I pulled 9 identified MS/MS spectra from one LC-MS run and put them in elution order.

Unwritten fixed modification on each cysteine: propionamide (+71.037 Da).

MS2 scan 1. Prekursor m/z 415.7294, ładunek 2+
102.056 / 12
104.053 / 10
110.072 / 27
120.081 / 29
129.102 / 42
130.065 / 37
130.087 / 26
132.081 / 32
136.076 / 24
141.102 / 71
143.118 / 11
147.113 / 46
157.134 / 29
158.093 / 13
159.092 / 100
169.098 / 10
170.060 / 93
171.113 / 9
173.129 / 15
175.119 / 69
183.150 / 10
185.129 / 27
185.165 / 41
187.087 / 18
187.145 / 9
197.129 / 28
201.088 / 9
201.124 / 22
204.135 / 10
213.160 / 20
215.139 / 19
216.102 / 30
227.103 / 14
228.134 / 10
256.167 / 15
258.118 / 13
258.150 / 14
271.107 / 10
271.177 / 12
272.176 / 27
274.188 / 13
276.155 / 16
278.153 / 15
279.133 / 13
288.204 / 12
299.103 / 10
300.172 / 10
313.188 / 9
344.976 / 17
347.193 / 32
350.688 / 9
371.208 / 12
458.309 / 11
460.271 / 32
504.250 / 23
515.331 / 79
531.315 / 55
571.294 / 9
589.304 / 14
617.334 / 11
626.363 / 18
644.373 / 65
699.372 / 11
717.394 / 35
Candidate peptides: {"WEGGLLR": "99%"}
Elemental formula: C38H59N11O10 | Monoisotopic mass: 829.4446 Da | Backbone bonds with an ion: 5 of 6 | Observed mass: 829.444 Da
Fragment ions:
102.056 / 12 [imm(E)]
104.053 / 10 [none]
110.072 / 27 [none]
120.081 / 29 [none]
129.102 / 42 [none]
130.065 / 37 [none]
130.087 / 26 [none]
132.081 / 32 [none]
136.076 / 24 [none]
141.102 / 71 [none]
143.118 / 11 [none]
147.113 / 46 [none]
157.134 / 29 [none]
158.093 / 13 [y1-NH3]
159.092 / 100 [imm(W)]
169.098 / 10 [none]
170.060 / 93 [none]
171.113 / 9 [none]
173.129 / 15 [none]
175.119 / 69 [y1]
183.150 / 10 [none]
185.129 / 27 [none]
185.165 / 41 [none]
187.087 / 18 [none]
187.145 / 9 [none]
197.129 / 28 [none]
201.088 / 9 [none]
201.124 / 22 [none]
204.135 / 10 [none]
213.160 / 20 [none]
215.139 / 19 [none]
216.102 / 30 [none]
227.103 / 14 [none]
228.134 / 10 [internal GGL]
256.167 / 15 [none]
258.118 / 13 [none]
258.150 / 14 [none]
271.107 / 10 [none]
271.177 / 12 [y2-NH3]
272.176 / 27 [none]
274.188 / 13 [none]
276.155 / 16 [none]
278.153 / 15 [none]
279.133 / 13 [none]
288.204 / 12 [y2]
299.103 / 10 [none]
300.172 / 10 [none]
313.188 / 9 [none]
344.976 / 17 [none]
347.193 / 32 [none]
350.688 / 9 [none]
371.208 / 12 [none]
458.309 / 11 [y4]
460.271 / 32 [none]
504.250 / 23 [none]
515.331 / 79 [y5]
531.315 / 55 [none]
571.294 / 9 [none]
589.304 / 14 [none]
617.334 / 11 [none]
626.363 / 18 [y6-H2O]
644.373 / 65 [y6]
699.372 / 11 [none]
717.394 / 35 [none]
Probable second peptide in the scan: IWALAEK, 2+, precursor 415.74. Ions: y1 147.113, y2 276.155, b2 300.172, y3 347.193, b3 371.208, y5 531.315, y6 717.394

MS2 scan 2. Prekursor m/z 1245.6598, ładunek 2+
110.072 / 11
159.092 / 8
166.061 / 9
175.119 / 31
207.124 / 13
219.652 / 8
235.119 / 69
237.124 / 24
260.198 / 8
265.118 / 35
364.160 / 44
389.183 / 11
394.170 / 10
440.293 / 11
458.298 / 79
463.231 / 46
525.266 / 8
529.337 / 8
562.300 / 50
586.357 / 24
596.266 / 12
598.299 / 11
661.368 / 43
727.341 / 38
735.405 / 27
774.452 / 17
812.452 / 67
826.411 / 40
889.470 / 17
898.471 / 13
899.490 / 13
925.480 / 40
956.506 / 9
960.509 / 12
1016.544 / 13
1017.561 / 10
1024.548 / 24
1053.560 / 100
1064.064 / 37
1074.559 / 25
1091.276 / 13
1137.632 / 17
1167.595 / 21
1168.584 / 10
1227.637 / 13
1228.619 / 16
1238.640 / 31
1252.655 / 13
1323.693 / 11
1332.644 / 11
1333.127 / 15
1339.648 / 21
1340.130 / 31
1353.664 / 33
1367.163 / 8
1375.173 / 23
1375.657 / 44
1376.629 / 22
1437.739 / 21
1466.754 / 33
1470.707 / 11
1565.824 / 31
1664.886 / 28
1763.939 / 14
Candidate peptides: {"TYVPHEVVVLDANPGSPEGAPTLK": "90%"}
Elemental formula: C112H176N28O36 | Monoisotopic mass: 2489.2802 Da | Backbone bonds with an ion: 18 of 23 | Observed mass: 2489.305 Da
Fragment ions:
110.072 / 11 [imm(H)]
159.092 / 8 [none]
166.061 / 9 [none]
175.119 / 31 [none]
207.124 / 13 [internal PH-CO]
219.652 / 8 [none]
235.119 / 69 [internal PH]
237.124 / 24 [a2]
260.198 / 8 [y2]
265.118 / 35 [b2]
364.160 / 44 [internal PHE]
389.183 / 11 [none]
394.170 / 10 [none]
440.293 / 11 [none]
458.298 / 79 [y4]
463.231 / 46 [internal VPHE]
525.266 / 8 [none]
529.337 / 8 [y5]
562.300 / 50 [internal PHEVV]
586.357 / 24 [y6]
596.266 / 12 [none]
598.299 / 11 [b5]
661.368 / 43 [internal PHEVVV]
727.341 / 38 [b6]
735.405 / 27 [none]
774.452 / 17 [none]
812.452 / 67 [y8]
826.411 / 40 [b7]
889.470 / 17 [none]
898.471 / 13 [none]
899.490 / 13 [y9]
925.480 / 40 [b8]
956.506 / 9 [y10]
960.509 / 12 [none]
1016.544 / 13 [none]
1017.561 / 10 [none]
1024.548 / 24 [b9]
1053.560 / 100 [y11]
1064.064 / 37 [y21^2+]
1074.559 / 25 [none]
1091.276 / 13 [none]
1137.632 / 17 [b10]
1167.595 / 21 [y12]
1168.584 / 10 [none]
1227.637 / 13 [none]
1228.619 / 16 [none]
1238.640 / 31 [y13]
1252.655 / 13 [b11]
1323.693 / 11 [b12]
1332.644 / 11 [none]
1333.127 / 15 [none]
1339.648 / 21 [none]
1340.130 / 31 [none]
1353.664 / 33 [y14]
1367.163 / 8 [none]
1375.173 / 23 [none]
1375.657 / 44 [none]
1376.629 / 22 [none]
1437.739 / 21 [b13]
1466.754 / 33 [y15]
1470.707 / 11 [none]
1565.824 / 31 [y16]
1664.886 / 28 [y17]
1763.939 / 14 [none]

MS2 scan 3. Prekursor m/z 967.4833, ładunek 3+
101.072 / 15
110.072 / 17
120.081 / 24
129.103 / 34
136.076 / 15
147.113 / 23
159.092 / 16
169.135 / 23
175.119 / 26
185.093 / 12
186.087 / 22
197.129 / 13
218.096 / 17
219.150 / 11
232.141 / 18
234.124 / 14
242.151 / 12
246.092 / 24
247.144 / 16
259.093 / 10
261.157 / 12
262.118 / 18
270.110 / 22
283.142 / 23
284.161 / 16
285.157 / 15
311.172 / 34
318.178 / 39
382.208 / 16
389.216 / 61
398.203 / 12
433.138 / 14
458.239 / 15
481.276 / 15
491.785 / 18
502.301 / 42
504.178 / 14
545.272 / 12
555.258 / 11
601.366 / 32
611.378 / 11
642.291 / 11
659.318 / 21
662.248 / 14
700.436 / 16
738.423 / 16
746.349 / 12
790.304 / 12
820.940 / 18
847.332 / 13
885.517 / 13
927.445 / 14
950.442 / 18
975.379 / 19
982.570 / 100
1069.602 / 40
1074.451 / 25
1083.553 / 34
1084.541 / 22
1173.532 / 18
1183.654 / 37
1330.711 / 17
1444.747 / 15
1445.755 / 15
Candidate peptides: {"ACEESAQGQVVSPVNFNSPGQVVIAGNK": "99%"}
Elemental formula: C123H198N36O43S | Monoisotopic mass: 2899.4134 Da | Backbone bonds with an ion: 22 of 27 | Observed mass: 2899.428 Da
Fragment ions:
101.072 / 15 [imm(Q)]
110.072 / 17 [none]
120.081 / 24 [imm(F)]
129.103 / 34 [y1-H2O]
136.076 / 15 [none]
147.113 / 23 [y1]
159.092 / 16 [none]
169.135 / 23 [internal PV-CO]
175.119 / 26 [none]
185.093 / 12 [internal SP]
186.087 / 22 [internal QG]
197.129 / 13 [internal PV]
218.096 / 17 [a2]
219.150 / 11 [none]
232.141 / 18 [none]
234.124 / 14 [internal NF-CO]
242.151 / 12 [internal IAG]
246.092 / 24 [b2]
247.144 / 16 [none]
259.093 / 10 [internal EE]
261.157 / 12 [y2]
262.118 / 18 [internal NF]
270.110 / 22 [none]
283.142 / 23 [internal PGQ]
284.161 / 16 [internal VSP]
285.157 / 15 [internal GQV]
311.172 / 34 [internal PVN]
318.178 / 39 [y3]
382.208 / 16 [internal PGQV]
389.216 / 61 [y4]
398.203 / 12 [internal SPVN]
433.138 / 14 [internal CEE]
458.239 / 15 [internal PVNF]
481.276 / 15 [internal PGQVV]
491.785 / 18 [y10^2+]
502.301 / 42 [y5]
504.178 / 14 [b4]
545.272 / 12 [none]
555.258 / 11 [none]
601.366 / 32 [y6]
611.378 / 11 [none]
642.291 / 11 [none]
659.318 / 21 [internal PVNFNS]
662.248 / 14 [b6]
700.436 / 16 [y7]
738.423 / 16 [none]
746.349 / 12 [none]
790.304 / 12 [b7]
820.940 / 18 [y16^2+]
847.332 / 13 [b8]
885.517 / 13 [y9]
927.445 / 14 [none]
950.442 / 18 [none]
975.379 / 19 [b9]
982.570 / 100 [y10]
1069.602 / 40 [y11]
1074.451 / 25 [b10]
1083.553 / 34 [none]
1084.541 / 22 [none]
1173.532 / 18 [b11]
1183.654 / 37 [y12]
1330.711 / 17 [y13]
1444.747 / 15 [y14]
1445.755 / 15 [y14 isotope]

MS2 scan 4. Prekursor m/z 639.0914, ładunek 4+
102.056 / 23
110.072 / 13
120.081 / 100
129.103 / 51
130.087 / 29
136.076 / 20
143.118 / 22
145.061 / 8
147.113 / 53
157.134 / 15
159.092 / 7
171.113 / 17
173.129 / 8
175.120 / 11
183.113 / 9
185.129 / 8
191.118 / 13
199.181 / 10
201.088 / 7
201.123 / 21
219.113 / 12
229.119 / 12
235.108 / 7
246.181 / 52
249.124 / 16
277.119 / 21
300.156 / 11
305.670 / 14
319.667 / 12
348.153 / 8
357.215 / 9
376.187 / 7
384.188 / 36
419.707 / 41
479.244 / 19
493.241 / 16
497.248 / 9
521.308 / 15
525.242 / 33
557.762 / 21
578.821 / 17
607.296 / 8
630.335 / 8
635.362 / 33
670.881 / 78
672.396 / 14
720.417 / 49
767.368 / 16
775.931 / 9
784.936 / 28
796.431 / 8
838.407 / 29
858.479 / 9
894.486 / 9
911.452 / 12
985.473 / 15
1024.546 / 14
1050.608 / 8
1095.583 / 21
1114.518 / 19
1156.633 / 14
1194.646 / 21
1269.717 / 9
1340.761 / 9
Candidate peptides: {"SGKDHLEAFEVALDNVRPTVEVK": "99%"}
Elemental formula: C112H181N31O37 | Monoisotopic mass: 2552.3235 Da | Backbone bonds with an ion: 14 of 22 | Observed mass: 2552.336 Da
Fragment ions:
102.056 / 23 [imm(E)]
110.072 / 13 [imm(H)]
120.081 / 100 [imm(F)]
129.103 / 51 [y1-H2O]
130.087 / 29 [y1-NH3]
136.076 / 20 [none]
143.118 / 22 [internal VA-CO]
145.061 / 8 [b2]
147.113 / 53 [y1]
157.134 / 15 [internal AL-CO]
159.092 / 7 [none]
171.113 / 17 [internal VA]
173.129 / 8 [internal TV-CO]
175.120 / 11 [none]
183.113 / 9 [internal TV-H2O]
185.129 / 8 [internal AL]
191.118 / 13 [internal AF-CO]
199.181 / 10 [none]
201.088 / 7 [internal EA]
201.123 / 21 [internal TV]
219.113 / 12 [internal AF]
229.119 / 12 [internal EV]
235.108 / 7 [none]
246.181 / 52 [y2]
249.124 / 16 [internal FE-CO]
277.119 / 21 [internal FE]
300.156 / 11 [internal EVA]
305.670 / 14 [none]
319.667 / 12 [b6^2+]
348.153 / 8 [internal EAF]
357.215 / 9 [y3-H2O]
376.187 / 7 [internal FEV]
384.188 / 36 [b7^2+]
419.707 / 41 [b8^2+]
479.244 / 19 [none]
493.241 / 16 [b9^2+]
497.248 / 9 [a5]
521.308 / 15 [y9^2+]
525.242 / 33 [b5]
557.762 / 21 [b10^2+]
578.821 / 17 [y10^2+]
607.296 / 8 [b11^2+]
630.335 / 8 [none]
635.362 / 33 [y11^2+]
670.881 / 78 [y12^2+]
672.396 / 14 [y6]
720.417 / 49 [y13^2+]
767.368 / 16 [b7]
775.931 / 9 [y14-H2O^2+]
784.936 / 28 [y14^2+]
796.431 / 8 [none]
838.407 / 29 [b8]
858.479 / 9 [y15^2+]
894.486 / 9 [none]
911.452 / 12 [none]
985.473 / 15 [b9]
1024.546 / 14 [none]
1050.608 / 8 [none]
1095.583 / 21 [none]
1114.518 / 19 [b10]
1156.633 / 14 [y10]
1194.646 / 21 [none]
1269.717 / 9 [y11]
1340.761 / 9 [y12]

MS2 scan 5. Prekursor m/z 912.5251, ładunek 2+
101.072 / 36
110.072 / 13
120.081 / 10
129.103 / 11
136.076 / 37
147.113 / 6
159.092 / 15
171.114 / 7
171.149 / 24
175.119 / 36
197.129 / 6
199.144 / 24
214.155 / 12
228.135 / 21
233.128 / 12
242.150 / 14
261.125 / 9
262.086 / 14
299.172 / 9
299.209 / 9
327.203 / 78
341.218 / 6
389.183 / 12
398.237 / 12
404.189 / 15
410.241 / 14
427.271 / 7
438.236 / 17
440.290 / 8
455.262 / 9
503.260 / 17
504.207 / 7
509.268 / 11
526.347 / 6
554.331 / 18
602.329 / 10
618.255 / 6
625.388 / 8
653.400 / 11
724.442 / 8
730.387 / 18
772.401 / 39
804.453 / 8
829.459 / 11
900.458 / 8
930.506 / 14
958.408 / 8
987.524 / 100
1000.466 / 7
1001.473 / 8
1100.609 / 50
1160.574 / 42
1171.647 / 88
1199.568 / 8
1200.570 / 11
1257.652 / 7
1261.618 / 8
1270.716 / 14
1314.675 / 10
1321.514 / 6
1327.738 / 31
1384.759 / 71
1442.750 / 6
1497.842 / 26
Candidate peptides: {"VVQLGGVALGTVQVVNDR": "99%"}
Elemental formula: C79H138N24O25 | Monoisotopic mass: 1823.0265 Da | Backbone bonds with an ion: 15 of 17 | Observed mass: 1823.036 Da
Fragment ions:
101.072 / 36 [imm(Q)]
110.072 / 13 [none]
120.081 / 10 [none]
129.103 / 11 [none]
136.076 / 37 [none]
147.113 / 6 [none]
159.092 / 15 [none]
171.114 / 7 [internal LG]
171.149 / 24 [a2]
175.119 / 36 [y1]
197.129 / 6 [none]
199.144 / 24 [b2]
214.155 / 12 [internal QL-CO]
228.135 / 21 [internal VQ]
233.128 / 12 [none]
242.150 / 14 [internal QL]
261.125 / 9 [none]
262.086 / 14 [none]
299.172 / 9 [internal QLG]
299.209 / 9 [a3]
327.203 / 78 [b3]
341.218 / 6 [internal VQL]
389.183 / 12 [none]
398.237 / 12 [none]
404.189 / 15 [y3]
410.241 / 14 [none]
427.271 / 7 [none]
438.236 / 17 [none]
440.290 / 8 [b4]
455.262 / 9 [none]
503.260 / 17 [y4]
504.207 / 7 [none]
509.268 / 11 [none]
526.347 / 6 [none]
554.331 / 18 [b6]
602.329 / 10 [y5]
618.255 / 6 [none]
625.388 / 8 [none]
653.400 / 11 [b7]
724.442 / 8 [b8]
730.387 / 18 [y6]
772.401 / 39 [none]
804.453 / 8 [y16-H2O^2+]
829.459 / 11 [y7]
900.458 / 8 [none]
930.506 / 14 [y8]
958.408 / 8 [none]
987.524 / 100 [y9]
1000.466 / 7 [none]
1001.473 / 8 [none]
1100.609 / 50 [y10]
1160.574 / 42 [none]
1171.647 / 88 [y11]
1199.568 / 8 [none]
1200.570 / 11 [none]
1257.652 / 7 [none]
1261.618 / 8 [none]
1270.716 / 14 [y12]
1314.675 / 10 [none]
1321.514 / 6 [none]
1327.738 / 31 [y13]
1384.759 / 71 [y14]
1442.750 / 6 [none]
1497.842 / 26 [y15]

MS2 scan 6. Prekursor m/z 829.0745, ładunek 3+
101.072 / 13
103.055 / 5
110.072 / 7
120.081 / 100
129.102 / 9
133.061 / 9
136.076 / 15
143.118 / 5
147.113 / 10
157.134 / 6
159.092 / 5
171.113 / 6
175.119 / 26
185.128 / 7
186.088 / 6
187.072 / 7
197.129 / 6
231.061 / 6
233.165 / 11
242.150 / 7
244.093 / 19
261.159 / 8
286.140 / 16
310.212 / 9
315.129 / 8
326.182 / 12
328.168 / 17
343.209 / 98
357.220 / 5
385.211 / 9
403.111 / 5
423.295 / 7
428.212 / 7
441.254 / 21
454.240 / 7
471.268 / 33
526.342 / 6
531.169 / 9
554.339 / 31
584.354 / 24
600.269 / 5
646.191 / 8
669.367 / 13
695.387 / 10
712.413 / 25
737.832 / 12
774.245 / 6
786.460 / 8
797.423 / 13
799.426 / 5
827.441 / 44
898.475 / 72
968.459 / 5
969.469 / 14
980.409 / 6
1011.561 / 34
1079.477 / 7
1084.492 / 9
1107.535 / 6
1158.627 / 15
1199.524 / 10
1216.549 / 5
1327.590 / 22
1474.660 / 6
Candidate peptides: {"MPVLIDQGDDDQFLADQLQPAR": "98%"}
Elemental formula: C107H169N29O37S | Monoisotopic mass: 2484.1955 Da | Backbone bonds with an ion: 17 of 21 | Observed mass: 2484.202 Da
Fragment ions:
101.072 / 13 [imm(Q)]
103.055 / 5 [none]
110.072 / 7 [none]
120.081 / 100 [imm(F)]
129.102 / 9 [none]
133.061 / 9 [none]
136.076 / 15 [none]
143.118 / 5 [none]
147.113 / 10 [none]
157.134 / 6 [internal LA-CO]
159.092 / 5 [none]
171.113 / 6 [none]
175.119 / 26 [y1]
185.128 / 7 [internal LA]
186.088 / 6 [internal QG]
187.072 / 7 [internal AD]
197.129 / 6 [internal PV]
231.061 / 6 [internal DD]
233.165 / 11 [internal FL-CO]
242.150 / 7 [internal QL]
244.093 / 19 [internal DQ]
261.159 / 8 [internal FL]
286.140 / 16 [none]
310.212 / 9 [internal PVL]
315.129 / 8 [internal ADQ]
326.182 / 12 [y3-NH3]
328.168 / 17 [b3]
343.209 / 98 [y3]
357.220 / 5 [none]
385.211 / 9 [none]
403.111 / 5 [internal GDDD]
423.295 / 7 [internal PVLI]
428.212 / 7 [internal LADQ]
441.254 / 21 [b4]
454.240 / 7 [y4-NH3]
471.268 / 33 [y4]
526.342 / 6 [a5]
531.169 / 9 [none]
554.339 / 31 [b5]
584.354 / 24 [y5]
600.269 / 5 [none]
646.191 / 8 [none]
669.367 / 13 [b6]
695.387 / 10 [y6-NH3]
712.413 / 25 [y6]
737.832 / 12 [none]
774.245 / 6 [none]
786.460 / 8 [none]
797.423 / 13 [b7]
799.426 / 5 [none]
827.441 / 44 [y7]
898.475 / 72 [y8]
968.459 / 5 [none]
969.469 / 14 [b9]
980.409 / 6 [none]
1011.561 / 34 [y9]
1079.477 / 7 [none]
1084.492 / 9 [b10]
1107.535 / 6 [none]
1158.627 / 15 [y10]
1199.524 / 10 [b11]
1216.549 / 5 [none]
1327.590 / 22 [b12]
1474.660 / 6 [b13]

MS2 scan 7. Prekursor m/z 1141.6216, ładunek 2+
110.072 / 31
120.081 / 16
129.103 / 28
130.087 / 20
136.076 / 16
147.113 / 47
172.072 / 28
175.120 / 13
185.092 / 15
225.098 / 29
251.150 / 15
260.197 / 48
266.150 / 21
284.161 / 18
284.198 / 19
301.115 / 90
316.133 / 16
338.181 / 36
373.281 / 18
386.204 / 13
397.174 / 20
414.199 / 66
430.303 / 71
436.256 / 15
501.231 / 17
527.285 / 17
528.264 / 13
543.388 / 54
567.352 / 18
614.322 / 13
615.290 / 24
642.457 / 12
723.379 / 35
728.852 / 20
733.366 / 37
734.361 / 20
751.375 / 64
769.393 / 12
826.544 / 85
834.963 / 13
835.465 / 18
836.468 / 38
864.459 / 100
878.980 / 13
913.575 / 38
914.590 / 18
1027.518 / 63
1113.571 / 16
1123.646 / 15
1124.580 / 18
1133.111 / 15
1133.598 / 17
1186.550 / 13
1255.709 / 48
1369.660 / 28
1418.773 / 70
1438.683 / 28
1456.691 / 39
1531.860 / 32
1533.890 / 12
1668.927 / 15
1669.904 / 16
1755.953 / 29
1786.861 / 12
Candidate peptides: {"GNELISHLYNPMSPSVLGLIK": "98%"}
Elemental formula: C103H168N26O30S | Monoisotopic mass: 2281.2140 Da | Backbone bonds with an ion: 16 of 20 | Observed mass: 2281.229 Da
Fragment ions:
110.072 / 31 [imm(H)]
120.081 / 16 [none]
129.103 / 28 [y1-H2O]
130.087 / 20 [y1-NH3]
136.076 / 16 [imm(Y)]
147.113 / 47 [y1]
172.072 / 28 [b2]
175.120 / 13 [none]
185.092 / 15 [internal SP]
225.098 / 29 [internal SH]
251.150 / 15 [internal HL]
260.197 / 48 [y2]
266.150 / 21 [internal PSV-H2O]
284.161 / 18 [internal PSV]
284.198 / 19 [internal LGL]
301.115 / 90 [b3]
316.133 / 16 [internal PMS]
338.181 / 36 [internal ISH]
373.281 / 18 [y3]
386.204 / 13 [a4]
397.174 / 20 [b4-NH3]
414.199 / 66 [b4]
430.303 / 71 [y4]
436.256 / 15 [none]
501.231 / 17 [none]
527.285 / 17 [b5]
528.264 / 13 [none]
543.388 / 54 [y5]
567.352 / 18 [internal PSVLGL]
614.322 / 13 [b6]
615.290 / 24 [none]
642.457 / 12 [y6]
723.379 / 35 [a7]
728.852 / 20 [b13^2+]
733.366 / 37 [b7-H2O]
734.361 / 20 [none]
751.375 / 64 [b7]
769.393 / 12 [none]
826.544 / 85 [y8]
834.963 / 13 [y15^2+]
835.465 / 18 [y15^2+ isotope]
836.468 / 38 [a8]
864.459 / 100 [b8]
878.980 / 13 [none]
913.575 / 38 [y9]
914.590 / 18 [none]
1027.518 / 63 [b9]
1113.571 / 16 [none]
1123.646 / 15 [none]
1124.580 / 18 [none]
1133.111 / 15 [precursor-NH3^2+]
1133.598 / 17 [none]
1186.550 / 13 [none]
1255.709 / 48 [y12]
1369.660 / 28 [b12]
1418.773 / 70 [y13]
1438.683 / 28 [b13-H2O]
1456.691 / 39 [b13]
1531.860 / 32 [y14]
1533.890 / 12 [none]
1668.927 / 15 [y15]
1669.904 / 16 [none]
1755.953 / 29 [y16]
1786.861 / 12 [none]

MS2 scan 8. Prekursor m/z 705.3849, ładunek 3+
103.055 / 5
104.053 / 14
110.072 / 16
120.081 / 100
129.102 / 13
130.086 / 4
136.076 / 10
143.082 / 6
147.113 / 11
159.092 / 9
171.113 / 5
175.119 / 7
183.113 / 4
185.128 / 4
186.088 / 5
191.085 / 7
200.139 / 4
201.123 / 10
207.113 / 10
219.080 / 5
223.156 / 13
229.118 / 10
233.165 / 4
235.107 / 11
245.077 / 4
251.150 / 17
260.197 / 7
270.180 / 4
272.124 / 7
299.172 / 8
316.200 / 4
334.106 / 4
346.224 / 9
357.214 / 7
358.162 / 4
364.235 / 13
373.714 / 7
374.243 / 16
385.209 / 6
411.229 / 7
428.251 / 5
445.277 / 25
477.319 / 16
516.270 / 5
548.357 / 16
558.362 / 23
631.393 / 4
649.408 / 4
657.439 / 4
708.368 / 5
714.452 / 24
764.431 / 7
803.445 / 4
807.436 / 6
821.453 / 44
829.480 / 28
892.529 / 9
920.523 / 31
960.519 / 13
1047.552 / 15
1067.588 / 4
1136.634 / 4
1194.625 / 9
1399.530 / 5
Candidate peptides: {"HILIATDGVFSMDGVIANLK": "99%"}
Elemental formula: C95H156N24O28S | Monoisotopic mass: 2113.1242 Da | Backbone bonds with an ion: 17 of 19 | Observed mass: 2113.133 Da
Fragment ions:
103.055 / 5 [none]
104.053 / 14 [imm(M)]
110.072 / 16 [imm(H)]
120.081 / 100 [imm(F)]
129.102 / 13 [y1-H2O]
130.086 / 4 [y1-NH3]
136.076 / 10 [none]
143.082 / 6 [none]
147.113 / 11 [y1]
159.092 / 9 [none]
171.113 / 5 [none]
175.119 / 7 [none]
183.113 / 4 [none]
185.128 / 4 [internal IA]
186.088 / 5 [internal AN]
191.085 / 7 [internal SM-CO]
200.139 / 4 [none]
201.123 / 10 [none]
207.113 / 10 [internal FS-CO]
219.080 / 5 [internal SM]
223.156 / 13 [a2]
229.118 / 10 [none]
233.165 / 4 [none]
235.107 / 11 [internal FS]
245.077 / 4 [none]
251.150 / 17 [b2]
260.197 / 7 [y2]
270.180 / 4 [internal GVI]
272.124 / 7 [internal DGV]
299.172 / 8 [internal IAN]
316.200 / 4 [b6-H2O^2+]
334.106 / 4 [internal SMD]
346.224 / 9 [b3-H2O]
357.214 / 7 [y3-NH3]
358.162 / 4 [none]
364.235 / 13 [b3]
373.714 / 7 [b7-H2O^2+]
374.243 / 16 [y3]
385.209 / 6 [internal DGVI]
411.229 / 7 [b8^2+]
428.251 / 5 [y4-NH3]
445.277 / 25 [y4]
477.319 / 16 [b4]
516.270 / 5 [none]
548.357 / 16 [b5]
558.362 / 23 [y5]
631.393 / 4 [b6-H2O]
649.408 / 4 [b6]
657.439 / 4 [none]
708.368 / 5 [none]
714.452 / 24 [y7]
764.431 / 7 [b7]
803.445 / 4 [b8-H2O]
807.436 / 6 [none]
821.453 / 44 [b8]
829.480 / 28 [y8]
892.529 / 9 [a9]
920.523 / 31 [b9]
960.519 / 13 [y9]
1047.552 / 15 [y10]
1067.588 / 4 [b10]
1136.634 / 4 [none]
1194.625 / 9 [y11]
1399.530 / 5 [none]

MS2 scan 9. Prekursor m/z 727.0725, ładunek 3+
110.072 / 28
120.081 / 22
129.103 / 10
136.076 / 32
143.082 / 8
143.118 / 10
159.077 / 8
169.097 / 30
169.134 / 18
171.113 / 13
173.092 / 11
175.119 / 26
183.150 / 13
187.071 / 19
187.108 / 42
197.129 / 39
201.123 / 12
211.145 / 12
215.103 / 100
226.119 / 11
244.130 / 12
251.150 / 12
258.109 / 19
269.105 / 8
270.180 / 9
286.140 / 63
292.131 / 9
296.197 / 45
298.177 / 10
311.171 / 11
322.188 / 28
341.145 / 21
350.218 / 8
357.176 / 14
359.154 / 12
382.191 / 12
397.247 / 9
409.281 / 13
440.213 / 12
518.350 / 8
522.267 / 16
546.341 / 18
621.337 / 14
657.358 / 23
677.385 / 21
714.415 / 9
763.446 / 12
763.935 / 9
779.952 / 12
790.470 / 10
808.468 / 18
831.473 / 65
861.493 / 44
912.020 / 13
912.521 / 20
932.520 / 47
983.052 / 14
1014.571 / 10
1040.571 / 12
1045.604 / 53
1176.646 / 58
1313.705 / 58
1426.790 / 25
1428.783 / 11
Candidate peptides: {"VDAATPVVLHMLTPLVAEFR": "99%"}
Elemental formula: C100H163N25O27S | Monoisotopic mass: 2178.1871 Da | Backbone bonds with an ion: 16 of 19 | Observed mass: 2178.196 Da
Fragment ions:
110.072 / 28 [imm(H)]
120.081 / 22 [imm(F)]
129.103 / 10 [none]
136.076 / 32 [none]
143.082 / 8 [internal AA]
143.118 / 10 [internal VA-CO]
159.077 / 8 [internal DA-CO]
169.097 / 30 [none]
169.134 / 18 [internal PV-CO]
171.113 / 13 [internal VA]
173.092 / 11 [internal AT]
175.119 / 26 [y1]
183.150 / 13 [internal PL-CO]
187.071 / 19 [internal DA]
187.108 / 42 [a2]
197.129 / 39 [internal PV]
201.123 / 12 [none]
211.145 / 12 [internal PL]
215.103 / 100 [b2]
226.119 / 11 [y3^2+]
244.130 / 12 [internal AAT]
251.150 / 12 [internal LH]
258.109 / 19 [internal DAA]
269.105 / 8 [internal HM]
270.180 / 9 [none]
286.140 / 63 [b3]
292.131 / 9 [none]
296.197 / 45 [internal PVV]
298.177 / 10 [internal TPV]
311.171 / 11 [y5^2+]
322.188 / 28 [y2]
341.145 / 21 [none]
350.218 / 8 [internal VLH]
357.176 / 14 [b4]
359.154 / 12 [internal DAAT]
382.191 / 12 [internal LHM]
397.247 / 9 [internal TPVV]
409.281 / 13 [internal PVVL]
440.213 / 12 [b5-H2O]
518.350 / 8 [none]
522.267 / 16 [y4]
546.341 / 18 [internal PVVLH]
621.337 / 14 [y5]
657.358 / 23 [y11^2+]
677.385 / 21 [internal PVVLHM]
714.415 / 9 [none]
763.446 / 12 [none]
763.935 / 9 [none]
779.952 / 12 [none]
790.470 / 10 [none]
808.468 / 18 [none]
831.473 / 65 [y7]
861.493 / 44 [y15^2+]
912.020 / 13 [y16^2+]
912.521 / 20 [y16^2+ isotope]
932.520 / 47 [y8]
983.052 / 14 [y18^2+]
1014.571 / 10 [none]
1040.571 / 12 [y19^2+]
1045.604 / 53 [y9]
1176.646 / 58 [y10]
1313.705 / 58 [y11]
1426.790 / 25 [y12]
1428.783 / 11 [none]

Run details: Proteolytic enzyme: trypsin. Mass spectrometer used: Q Exactive.